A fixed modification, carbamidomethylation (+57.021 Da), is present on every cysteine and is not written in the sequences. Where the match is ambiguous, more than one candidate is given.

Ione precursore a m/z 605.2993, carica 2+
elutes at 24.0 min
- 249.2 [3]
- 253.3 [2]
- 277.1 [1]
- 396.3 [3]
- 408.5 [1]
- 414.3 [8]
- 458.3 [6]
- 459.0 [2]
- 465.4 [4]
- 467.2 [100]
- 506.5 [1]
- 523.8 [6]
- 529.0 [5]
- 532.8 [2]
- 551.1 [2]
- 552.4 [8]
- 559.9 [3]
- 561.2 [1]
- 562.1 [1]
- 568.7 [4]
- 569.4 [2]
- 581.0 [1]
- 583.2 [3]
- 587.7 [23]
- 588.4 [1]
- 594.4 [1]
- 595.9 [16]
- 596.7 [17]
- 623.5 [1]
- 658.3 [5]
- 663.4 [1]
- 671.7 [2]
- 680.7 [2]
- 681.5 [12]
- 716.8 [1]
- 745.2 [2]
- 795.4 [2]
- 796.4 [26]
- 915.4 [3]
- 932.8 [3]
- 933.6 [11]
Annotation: a2 (249.2); b3-H2O (396.3); b3 (414.3); y4 (465.4); y8(2+) (467.2); y9(2+) (523.8); y5 (552.4); prec-H2O(2+) (596.7); b5 (658.3); y6 (681.5); y7 (796.4); y8 (933.6)
Best hit: YLHDESGLNR[+6.0201] (99%)
Chemical formula: C45[13C]6H78N16O18; Mass error: -3.4 ppm; Intensity explained: 68%; Backbone bonds with an ion: 6 of 9; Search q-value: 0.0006; Order taken from the database: G7-R10

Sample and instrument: This one is from Mus musculus. Sample details: strain: TtT/GF; material: cultured cells; silac mix: vehicle (light) and TGFβ (heavy); fraction: fraction 8. The digest was prepared with trypsin. Recorded on LTQ Orbitrap. Expect fragment mass errors of up to 0.5 m/z.